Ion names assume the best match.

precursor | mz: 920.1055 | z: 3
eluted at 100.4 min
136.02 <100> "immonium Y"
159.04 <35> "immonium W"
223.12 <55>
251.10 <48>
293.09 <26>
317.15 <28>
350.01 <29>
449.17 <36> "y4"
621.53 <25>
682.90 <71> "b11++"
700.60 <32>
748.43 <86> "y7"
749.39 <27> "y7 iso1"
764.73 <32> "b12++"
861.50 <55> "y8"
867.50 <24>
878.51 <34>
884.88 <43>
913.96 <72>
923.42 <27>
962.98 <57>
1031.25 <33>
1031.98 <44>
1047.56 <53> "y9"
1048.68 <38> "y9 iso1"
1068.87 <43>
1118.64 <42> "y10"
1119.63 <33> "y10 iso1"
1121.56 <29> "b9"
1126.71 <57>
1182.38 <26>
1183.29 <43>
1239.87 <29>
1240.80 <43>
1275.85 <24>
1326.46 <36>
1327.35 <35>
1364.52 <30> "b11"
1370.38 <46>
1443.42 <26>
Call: TYHFQAEDEQDYIAWISVLTNSK
Estimated confidence: highly likely, 90%
Theoretical neutral mass: 2757.2922 Da; Bonds covered: 8 of 22; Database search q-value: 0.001; Protein: Arf-GAP with SH3 domain, ANK repeat and PH domain-containing protein 1 (Asap1, Q9QWY8)

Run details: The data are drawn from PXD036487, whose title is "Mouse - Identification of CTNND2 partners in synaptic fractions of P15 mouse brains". Species of origin: Mus musculus. Experimental condition: strain: Swiss; material: brain synaptic membrane fraction; time: postnatal day 15. The peptides result from digestion with trypsin. Spectra from Orbitrap Fusion, fragmentation method HCD. MS2 resolution: low (0.5 m/z tolerance).